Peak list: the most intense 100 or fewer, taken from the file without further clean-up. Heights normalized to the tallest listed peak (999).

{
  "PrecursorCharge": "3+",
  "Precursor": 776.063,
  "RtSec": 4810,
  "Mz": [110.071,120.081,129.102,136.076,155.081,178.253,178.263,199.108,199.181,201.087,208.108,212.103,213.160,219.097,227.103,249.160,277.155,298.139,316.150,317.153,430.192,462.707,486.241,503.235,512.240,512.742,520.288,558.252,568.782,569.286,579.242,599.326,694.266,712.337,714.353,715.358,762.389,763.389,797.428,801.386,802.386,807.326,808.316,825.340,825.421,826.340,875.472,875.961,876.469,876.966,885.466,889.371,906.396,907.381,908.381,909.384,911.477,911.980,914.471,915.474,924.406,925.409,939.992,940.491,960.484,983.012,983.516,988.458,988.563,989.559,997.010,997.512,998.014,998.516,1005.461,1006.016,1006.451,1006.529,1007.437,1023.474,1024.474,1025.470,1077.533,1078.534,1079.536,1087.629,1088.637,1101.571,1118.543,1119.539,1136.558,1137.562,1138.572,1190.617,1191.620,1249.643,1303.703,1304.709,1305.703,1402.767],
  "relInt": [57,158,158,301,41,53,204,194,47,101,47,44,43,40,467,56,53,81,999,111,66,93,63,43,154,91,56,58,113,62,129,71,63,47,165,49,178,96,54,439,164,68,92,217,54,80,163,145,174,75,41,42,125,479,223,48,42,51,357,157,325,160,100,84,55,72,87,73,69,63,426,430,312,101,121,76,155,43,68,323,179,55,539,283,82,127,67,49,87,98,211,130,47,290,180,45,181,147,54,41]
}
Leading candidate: QPSGPEDNVVIIYLSRAGNPEA, 0.99
Mods: none
Molecular formula: C101H160N28O35
Theoretical neutral mass: 2325.1601 Da
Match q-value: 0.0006
Observed mass: 2325.167 Da
Order not fixed by the main ion series: Q1-N8, A17-G18, E21-A22
Interpreted peaks: {"136.076": "Imm-Y", "155.081": "int(GP)", "199.108": "int(PE-CO)", "201.087": "y2-H2O", "208.108": "b2-H2O", "212.103": "int(NP)", "213.160": "int(VI)", "219.097": "y2", "227.103": "int(PE)", "249.160": "int(IY-CO)", "277.155": "int(IY)", "298.139": "y3-H2O", "316.150": "y3", "317.153": "y3 iso1", "430.192": "y4", "520.288": "int(YLSR)", "558.252": "y6", "579.242": "b6-NH3", "694.266": "b7-NH3", "714.353": "y7", "715.358": "y7 iso1", "801.386": "y8", "802.386": "y8 iso1", "807.326": "b8-H2O", "808.316": "b8-NH3", "825.340": "b8", "826.340": "b8 iso1", "875.961": "b16-H2O++", "876.469": "b16-H2O++ iso1", "876.966": "b16-H2O++ iso2", "906.396": "b9-H2O", "907.381": "b9-NH3", "908.381": "b9-NH3 iso1", "909.384": "b9-NH3 iso2", "911.477": "b17-H2O++", "911.980": "b17-H2O++ iso1", "914.471": "y9", "915.474": "y9 iso1", "924.406": "b9", "925.409": "b9 iso1", "939.992": "b18-H2O++", "940.491": "b18-H2O++ iso1", "997.010": "b19-H2O++", "997.512": "b19-H2O++ iso1", "998.014": "b19-H2O++ iso2", "998.516": "b19-H2O++ iso3", "1005.461": "b10-H2O", "1006.016": "b19++", "1006.451": "b10-NH3", "1023.474": "b10", "1024.474": "b10 iso1", "1025.470": "b10 iso2", "1077.533": "y10", "1078.534": "y10 iso1", "1079.536": "y10 iso2", "1118.543": "b11-H2O", "1119.539": "b11-NH3", "1136.558": "b11", "1137.562": "b11 iso1", "1138.572": "b11 iso2", "1190.617": "y11", "1191.620": "y11 iso1", "1249.643": "b12", "1303.703": "y12", "1304.709": "y12 iso1", "1305.703": "y12 iso2", "1402.767": "y13"}

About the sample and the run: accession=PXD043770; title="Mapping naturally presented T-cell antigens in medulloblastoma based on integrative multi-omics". Sampled organism(s): Homo sapiens. Sample details: material: brain tumor tissue; clinical group: medulloblastoma; extract: HLA class II immunoprecipitation (Tü39 and L243). These peptides were analyzed without prior protease digestion. MS instrument: Orbitrap Fusion Lumos | fragmentation: HCD.